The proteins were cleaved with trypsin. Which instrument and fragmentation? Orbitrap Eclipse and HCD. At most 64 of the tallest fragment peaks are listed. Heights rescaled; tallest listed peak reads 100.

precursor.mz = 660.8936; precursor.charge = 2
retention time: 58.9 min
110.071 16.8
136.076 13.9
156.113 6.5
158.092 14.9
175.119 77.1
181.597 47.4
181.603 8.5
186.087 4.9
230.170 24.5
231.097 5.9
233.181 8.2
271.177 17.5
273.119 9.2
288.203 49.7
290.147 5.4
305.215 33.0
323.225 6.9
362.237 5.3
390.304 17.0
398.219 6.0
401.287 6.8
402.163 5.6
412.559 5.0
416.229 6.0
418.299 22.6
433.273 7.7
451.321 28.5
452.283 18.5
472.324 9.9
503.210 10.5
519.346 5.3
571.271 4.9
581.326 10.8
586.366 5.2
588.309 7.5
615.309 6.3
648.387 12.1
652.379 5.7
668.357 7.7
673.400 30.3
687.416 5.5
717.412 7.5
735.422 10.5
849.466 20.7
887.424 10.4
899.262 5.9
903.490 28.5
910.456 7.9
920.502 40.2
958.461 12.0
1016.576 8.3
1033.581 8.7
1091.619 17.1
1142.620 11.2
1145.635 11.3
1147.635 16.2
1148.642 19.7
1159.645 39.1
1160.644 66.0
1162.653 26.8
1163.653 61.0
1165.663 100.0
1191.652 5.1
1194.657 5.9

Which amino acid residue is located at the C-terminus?
Arginine [R].

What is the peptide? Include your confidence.
[TMTpro]-ITQ[Deamidated]SNAILR (confidence 0.99)

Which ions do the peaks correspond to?
m/z 158.092: y1-17
m/z 175.119: y1
m/z 271.177: y2-17
m/z 273.119: int SNA
m/z 288.203: y2
m/z 305.215: tag ion
m/z 390.304: a1
m/z 401.287: y3
m/z 402.163: int Q[Deamidated]SNA
m/z 418.299: b1
m/z 472.324: y4
m/z 519.346: b2
m/z 586.366: y5
m/z 648.387: b3
m/z 652.379: parent-17^2+
m/z 673.400: y6
m/z 717.412: b4-18
m/z 735.422: b4
m/z 849.466: b5
m/z 903.490: y8
m/z 920.502: b6
m/z 1033.581: b7

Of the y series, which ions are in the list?
y1, y2, y3, y4, y5, y6 and y8.